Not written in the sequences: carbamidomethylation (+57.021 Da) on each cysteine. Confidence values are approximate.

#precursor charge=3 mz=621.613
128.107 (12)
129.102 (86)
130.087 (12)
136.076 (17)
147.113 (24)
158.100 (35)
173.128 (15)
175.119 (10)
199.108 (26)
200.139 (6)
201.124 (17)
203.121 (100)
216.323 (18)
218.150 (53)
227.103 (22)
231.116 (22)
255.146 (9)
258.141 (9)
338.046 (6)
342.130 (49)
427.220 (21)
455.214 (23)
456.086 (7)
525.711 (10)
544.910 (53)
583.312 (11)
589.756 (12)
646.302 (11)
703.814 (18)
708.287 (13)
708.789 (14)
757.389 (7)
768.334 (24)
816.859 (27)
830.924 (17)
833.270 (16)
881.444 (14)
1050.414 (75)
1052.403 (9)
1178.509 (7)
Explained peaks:
- 147.113: y1
- 218.150: y2
- 1050.414: y8
- 525.711: y8^2
- 1178.509: y9
- 589.756: y9^2
- 646.302: y10^2
- 703.814: y11^2
- 768.334: y12^2
- 816.859: y13^2
- 544.910: y13^3
- 231.116: b2
- 129.102: y1-H2O
- 130.087: y1-NH3
- 200.139: y2-H2O
- 201.124: y2-NH3
- 203.121: a2
- 199.108: PE-CO internal
- 227.103: PE internal
- 342.130: PED internal
- 455.214: PEDI internal
- 583.312: PEDIK internal
- 833.270: PCCNWD internal
Possible identities:
#1 MVPEDIKPCCNWDAK, probability 99%
Modified residues: only the fixed ones
Elemental formula: C79H123N21O25S3
From protein: Helicase MOV-10 (MOV10, Q9HCE1)
Location: 587-601
Organism: Homo sapiens
Neutral mass: 1861.817 Da
Residues the ladder does not order: M1-V2, P8-D13

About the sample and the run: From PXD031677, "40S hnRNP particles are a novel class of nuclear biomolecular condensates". The sample comes from Homo sapiens. Enzyme: trypsin.